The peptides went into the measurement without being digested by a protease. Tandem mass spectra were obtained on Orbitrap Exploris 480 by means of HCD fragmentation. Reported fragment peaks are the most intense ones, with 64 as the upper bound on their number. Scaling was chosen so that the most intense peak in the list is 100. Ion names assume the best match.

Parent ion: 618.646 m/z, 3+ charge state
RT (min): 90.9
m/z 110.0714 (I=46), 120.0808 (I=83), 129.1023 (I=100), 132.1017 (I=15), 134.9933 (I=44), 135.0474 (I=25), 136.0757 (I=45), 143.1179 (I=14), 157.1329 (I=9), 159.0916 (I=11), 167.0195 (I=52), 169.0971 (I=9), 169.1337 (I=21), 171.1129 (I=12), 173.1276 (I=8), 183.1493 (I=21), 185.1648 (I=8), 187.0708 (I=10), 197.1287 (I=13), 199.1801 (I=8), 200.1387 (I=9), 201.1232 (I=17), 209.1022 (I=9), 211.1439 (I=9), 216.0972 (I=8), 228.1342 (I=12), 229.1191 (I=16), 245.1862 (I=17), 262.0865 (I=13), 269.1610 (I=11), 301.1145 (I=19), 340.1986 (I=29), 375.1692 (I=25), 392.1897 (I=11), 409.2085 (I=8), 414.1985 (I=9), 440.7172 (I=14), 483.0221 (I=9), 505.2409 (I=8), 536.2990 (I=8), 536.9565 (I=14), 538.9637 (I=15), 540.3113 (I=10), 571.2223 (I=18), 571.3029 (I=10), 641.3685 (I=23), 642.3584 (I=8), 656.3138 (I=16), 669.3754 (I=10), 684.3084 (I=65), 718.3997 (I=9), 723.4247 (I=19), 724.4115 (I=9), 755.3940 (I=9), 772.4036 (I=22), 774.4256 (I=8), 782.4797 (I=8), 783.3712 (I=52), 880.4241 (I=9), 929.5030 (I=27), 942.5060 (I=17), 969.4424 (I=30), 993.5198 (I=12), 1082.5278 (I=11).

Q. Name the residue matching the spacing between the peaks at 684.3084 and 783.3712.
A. Here the gap is 99.0628, a match for valine (V) with its residue mass of 99.0684.

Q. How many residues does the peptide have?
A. The peptide is 17 residues long.

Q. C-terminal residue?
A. That is leucine or isoleucine (L/I).

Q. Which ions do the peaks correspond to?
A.
132.1017 → y1 +I
340.1986 → y3 +HA
540.3113 → y5 +TV
641.3685 → y6 +T
772.4036 → y7 +M
942.5060 → y9 +GL
642.3584 → y12++ +IVE
571.2223 → b5
684.3084 → b6 +I
783.3712 → b7 +V
392.1897 → b7++
969.4424 → b9 +EG
1082.5278 → b10 +L
656.3138 → a6
110.0714 → imm(H)
120.0808 → imm(F)

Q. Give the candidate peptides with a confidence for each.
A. HDNFGIVEGLMTTVHAI
Reliability: 99%

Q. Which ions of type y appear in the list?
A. y1, y3, y5, y6, y7, y9 and y12.

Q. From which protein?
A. Glyceraldehyde-3-phosphate dehydrogenase (GAPDH, P04406, Homo sapiens), residues 165 to 181.